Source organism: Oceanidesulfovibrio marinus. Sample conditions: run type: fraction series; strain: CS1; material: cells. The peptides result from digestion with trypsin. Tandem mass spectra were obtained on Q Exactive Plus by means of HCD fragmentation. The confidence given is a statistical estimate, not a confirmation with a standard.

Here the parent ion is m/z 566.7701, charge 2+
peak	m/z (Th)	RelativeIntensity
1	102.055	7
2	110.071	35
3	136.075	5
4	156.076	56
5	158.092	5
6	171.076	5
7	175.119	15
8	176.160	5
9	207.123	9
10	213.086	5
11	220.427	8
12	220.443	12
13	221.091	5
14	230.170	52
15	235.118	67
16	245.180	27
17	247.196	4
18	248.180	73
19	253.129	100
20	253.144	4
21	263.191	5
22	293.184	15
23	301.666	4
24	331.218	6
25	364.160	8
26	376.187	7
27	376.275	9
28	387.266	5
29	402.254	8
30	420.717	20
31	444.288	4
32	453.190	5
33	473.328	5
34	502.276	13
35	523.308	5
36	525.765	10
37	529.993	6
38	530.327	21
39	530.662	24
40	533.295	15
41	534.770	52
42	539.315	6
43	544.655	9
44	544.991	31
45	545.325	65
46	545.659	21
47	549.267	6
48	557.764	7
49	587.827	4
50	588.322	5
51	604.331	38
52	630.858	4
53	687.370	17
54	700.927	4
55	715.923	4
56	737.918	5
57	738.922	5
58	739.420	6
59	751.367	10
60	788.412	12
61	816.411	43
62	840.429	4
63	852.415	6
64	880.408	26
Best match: (tmt)-TAMAM(ox)EPH
Certainty: 0.99
Elemental formula: C44[13C]4H78N11[15N]O15S2
Precursor error: +0.1 ppm
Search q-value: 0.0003
Observed mass: 1131.526 Da
Cleavage: one end was not made by the enzyme
Residues whose order the peaks leave open: none
Assigned peaks: 102.055 E immonium; 110.071 H immonium; 156.076 y1; 230.170 cleaved tag; 235.118 y2-H2O; 253.129 y2; 331.218 b1; 364.160 y3-H2O; 402.254 b2; 533.295 b3; 534.770 precursor-CH4SO++; 557.764 precursor-H2O++; 604.331 b4; 687.370 b5-CH4SO; 751.367 b5; 816.411 b6-CH4SO; 852.415 a6; 880.408 b6